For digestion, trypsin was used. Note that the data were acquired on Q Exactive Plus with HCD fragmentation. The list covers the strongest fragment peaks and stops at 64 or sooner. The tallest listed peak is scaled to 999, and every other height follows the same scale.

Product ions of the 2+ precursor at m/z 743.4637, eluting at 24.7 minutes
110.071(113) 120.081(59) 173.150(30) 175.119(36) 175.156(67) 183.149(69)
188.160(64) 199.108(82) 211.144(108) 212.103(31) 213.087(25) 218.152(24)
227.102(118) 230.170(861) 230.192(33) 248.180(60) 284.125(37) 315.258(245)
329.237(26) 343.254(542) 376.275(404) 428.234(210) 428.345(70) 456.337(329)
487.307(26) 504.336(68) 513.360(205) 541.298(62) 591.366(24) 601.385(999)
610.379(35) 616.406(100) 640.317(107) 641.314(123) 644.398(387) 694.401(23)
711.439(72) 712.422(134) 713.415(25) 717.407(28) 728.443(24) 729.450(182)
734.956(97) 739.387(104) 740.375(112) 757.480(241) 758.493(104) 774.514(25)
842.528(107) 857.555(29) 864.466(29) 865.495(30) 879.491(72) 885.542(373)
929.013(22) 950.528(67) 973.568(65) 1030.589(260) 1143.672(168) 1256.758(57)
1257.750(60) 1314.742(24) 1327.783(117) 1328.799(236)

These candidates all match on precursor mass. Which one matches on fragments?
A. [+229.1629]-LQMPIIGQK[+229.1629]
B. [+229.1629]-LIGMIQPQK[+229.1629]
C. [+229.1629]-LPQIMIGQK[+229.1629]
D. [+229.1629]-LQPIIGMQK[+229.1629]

B. Matching the b and y ions to the spectrum gives 4 for A, 14 for B, 4 for C and 4 for D.

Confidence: confident
Peak annotations: 376.275 -> y1 | 504.336 -> y2 | 601.385 -> y3 | 729.450 -> y4 | 842.528 -> y5 | 973.568 -> y6 | 1030.589 -> y7 | 1143.672 -> y8 | 343.254 -> b1 | 456.337 -> b2 | 513.360 -> b3 | 644.398 -> b4 | 757.480 -> b5 | 885.542 -> b6 | 487.307 -> y2-NH3 | 711.439 -> y4-H2O | 712.422 -> y4-NH3 | 315.258 -> a1 | 428.345 -> a2 | 616.406 -> a4 | 734.956 -> parent-NH3 2+ | 230.170 -> whole tag